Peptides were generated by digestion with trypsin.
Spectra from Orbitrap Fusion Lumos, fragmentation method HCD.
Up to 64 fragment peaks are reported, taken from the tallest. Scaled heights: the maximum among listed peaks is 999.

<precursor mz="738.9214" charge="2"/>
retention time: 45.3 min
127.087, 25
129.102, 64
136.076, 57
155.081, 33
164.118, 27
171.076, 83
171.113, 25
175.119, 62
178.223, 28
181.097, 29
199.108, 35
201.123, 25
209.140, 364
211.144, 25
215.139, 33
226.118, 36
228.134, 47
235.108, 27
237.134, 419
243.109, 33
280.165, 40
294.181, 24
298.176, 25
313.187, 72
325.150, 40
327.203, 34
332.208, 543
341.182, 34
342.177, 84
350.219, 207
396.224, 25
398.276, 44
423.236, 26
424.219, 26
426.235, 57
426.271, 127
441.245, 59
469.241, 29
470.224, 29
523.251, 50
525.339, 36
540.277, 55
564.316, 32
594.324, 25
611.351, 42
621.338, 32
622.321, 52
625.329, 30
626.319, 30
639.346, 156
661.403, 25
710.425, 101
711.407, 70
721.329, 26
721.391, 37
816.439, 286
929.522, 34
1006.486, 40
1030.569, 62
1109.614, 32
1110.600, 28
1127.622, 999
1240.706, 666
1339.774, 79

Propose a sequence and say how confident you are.
HVLPTLPGTLC[Carbamidomethyl]LR [high, 99%]

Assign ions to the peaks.
175.119 y1
816.439 y7
929.522 y8
1030.569 y9
1127.622 y10
564.316 y10^2
1240.706 y11
1339.774 y12
237.134 b2
350.219 b3
661.403 b6
1109.614 y10-H2O
1110.600 y10-NH3
332.208 b3-H2O
209.140 a2
127.087 int(PG-CO)
155.081 int(PG)
171.113 int(PT-CO)
181.097 int(PT-H2O)
199.108 int(PT)
211.144 int(LP)
215.139 int(TL)

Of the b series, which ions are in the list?
b2, b3 and b6.

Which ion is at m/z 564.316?
The m/z 564.316 peak is y10^2, meaning the last 10 residues (PTLPGTLCLR), charge 2+.